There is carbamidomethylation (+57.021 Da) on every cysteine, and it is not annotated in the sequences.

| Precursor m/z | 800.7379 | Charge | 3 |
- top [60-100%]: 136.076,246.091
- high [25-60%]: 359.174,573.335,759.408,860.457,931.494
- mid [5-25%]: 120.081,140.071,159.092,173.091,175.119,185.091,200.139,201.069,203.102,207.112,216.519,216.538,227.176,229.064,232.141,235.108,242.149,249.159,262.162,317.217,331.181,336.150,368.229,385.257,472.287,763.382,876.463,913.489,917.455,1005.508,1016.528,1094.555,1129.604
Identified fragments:
y1	175.12
y3	385.26
y4	472.29
y5	573.34
y6	759.41
y7	860.46
y8	931.49
y9	1094.56
y3-NH3	368.23
y8-H2O	913.49
a2	203.10
internal-AT	173.09
internal-SP	185.09
internal-AY-CO	207.11
internal-AY	235.11
immonium F	120.08
immonium Y	136.08
immonium W	159.09
Top candidate: TEPGPHFGLGLEAYATWTSPIR
Match confidence: good
Alternatives: none
PTMs: none | Calculated mass: 2399.1910 Da | Error: +0.4 ppm | Share of listed intensity explained: 49% | Bond coverage: 8 of 21 | Taxon: Proteus mirabilis
Probably co-isolated: MNILLVEDDLQLGK/2 at m/z 800.93, with b2 246.09, y3 317.22, b3 359.17, y8 917.46, y9 1016.53, y10 1129.60

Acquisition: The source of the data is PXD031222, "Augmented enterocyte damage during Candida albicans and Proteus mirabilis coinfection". The study covers Candida albicans and Proteus mirabilis HI4320. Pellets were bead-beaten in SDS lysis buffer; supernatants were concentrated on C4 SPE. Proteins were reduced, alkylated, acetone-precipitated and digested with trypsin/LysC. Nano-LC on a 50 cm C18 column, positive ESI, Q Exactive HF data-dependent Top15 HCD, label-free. Sample details: strain: HI4320; medium: KBM cell culture medium; treatment: none (unconditioned medium); time: 5 h. The digest was prepared with trypsin. Note that the instrument was Q Exactive HF.